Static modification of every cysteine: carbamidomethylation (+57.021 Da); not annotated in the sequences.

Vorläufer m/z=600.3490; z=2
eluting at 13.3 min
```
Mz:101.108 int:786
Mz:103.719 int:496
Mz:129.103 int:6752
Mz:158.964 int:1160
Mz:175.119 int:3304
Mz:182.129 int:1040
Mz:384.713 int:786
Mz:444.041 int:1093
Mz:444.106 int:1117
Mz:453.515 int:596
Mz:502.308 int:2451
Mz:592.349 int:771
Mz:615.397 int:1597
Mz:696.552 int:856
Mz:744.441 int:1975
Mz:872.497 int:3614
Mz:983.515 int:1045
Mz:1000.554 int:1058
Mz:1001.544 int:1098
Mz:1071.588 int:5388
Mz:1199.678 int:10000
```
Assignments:
| m/z | ion |
|---|---|
| 175.12 | y(1) |
| 502.31 | y(4) |
| 615.40 | y(5) |
| 744.44 | y(6) |
| 872.50 | y(7) |
| 1000.55 | y(8) |
| 1071.59 | y(9) |
| 983.52 | y(8)-NH3 |
| 182.13 | b(2)-H2O |
| 101.11 | a(1) |
Assignment: KAQQELAQKR
How sure: 99%
Next best: nothing close
Mods: none
Chemical formula: C50H90N18O16
Monoisotopic mass: 1198.6782 Da
Mass error: +4.4 ppm
Intensity explained: 47%
Bonds covered: 7 of 9
Order taken from the database: A7-K9

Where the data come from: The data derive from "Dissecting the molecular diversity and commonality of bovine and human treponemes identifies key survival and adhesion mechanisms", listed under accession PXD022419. Protein digestion was performed with trypsin. For these measurements the instrument was Q Exactive.